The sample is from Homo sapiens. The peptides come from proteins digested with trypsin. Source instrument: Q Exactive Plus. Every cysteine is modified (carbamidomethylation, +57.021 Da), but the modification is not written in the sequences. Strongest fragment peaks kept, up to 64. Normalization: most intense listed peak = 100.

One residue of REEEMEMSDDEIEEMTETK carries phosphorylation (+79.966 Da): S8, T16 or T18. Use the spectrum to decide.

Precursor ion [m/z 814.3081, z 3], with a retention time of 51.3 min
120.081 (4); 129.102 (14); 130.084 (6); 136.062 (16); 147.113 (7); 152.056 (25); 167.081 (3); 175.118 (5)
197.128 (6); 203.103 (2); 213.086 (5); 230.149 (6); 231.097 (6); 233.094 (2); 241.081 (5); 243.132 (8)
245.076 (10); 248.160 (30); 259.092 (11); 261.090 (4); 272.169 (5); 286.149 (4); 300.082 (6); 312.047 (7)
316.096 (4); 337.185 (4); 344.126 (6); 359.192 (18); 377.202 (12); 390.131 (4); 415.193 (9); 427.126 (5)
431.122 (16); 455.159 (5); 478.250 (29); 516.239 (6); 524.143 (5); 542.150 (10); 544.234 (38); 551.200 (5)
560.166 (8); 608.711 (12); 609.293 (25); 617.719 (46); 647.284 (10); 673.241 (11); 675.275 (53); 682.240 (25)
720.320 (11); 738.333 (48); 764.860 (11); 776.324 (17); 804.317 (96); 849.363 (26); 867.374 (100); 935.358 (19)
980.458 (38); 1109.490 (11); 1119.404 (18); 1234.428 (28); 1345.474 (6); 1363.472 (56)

The site turns out to be S8: REEEMEMS(+79.97)DDEIEEMTETK. When tested against y6 at 738.333, y7 at 867.374 and y8 at 980.458, the placement at S8 holds and the placement at T16 does not. S8, not T18, is consistent with y6 at 738.333, y7 at 867.374 and y8 at 980.458.

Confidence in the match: very high
Fragment ions: 867.374 (y7), 804.317 (b6), 1363.472 (b11-H3PO4), 675.275 (b5), 738.333 (y6), 617.719 (b10-H3PO4++), 544.234 (b4), 980.458 (y8), 248.160 (y2), 478.250 (y4), 1234.428 (b10-H3PO4), 849.363 (y7-H2O), 682.240 (b11-H3PO4++), 609.293 (y5), 935.358 (b7), 1119.404 (b9-H3PO4), 359.192 (y3-H2O), 776.324 (a6), 129.102 (y1-H2O), 377.202 (y3), 1109.490 (y9), 720.320 (y6-H2O), 259.092 (internal-EE), 245.076 (internal-DE), 647.284 (a5), 415.193 (b3), 243.132 (internal-EI), 147.113 (y1), 231.097 (internal-TE), 230.149 (y2-H2O), 516.239 (a4), 130.084 (y1-NH3), 241.081 (internal-EE-H2O), 213.086 (internal-TE-H2O), 390.131 (internal-EEM), 286.149 (b2), 261.090 (internal-EM), 233.094 (internal-MT), 203.103 (internal-TE-CO)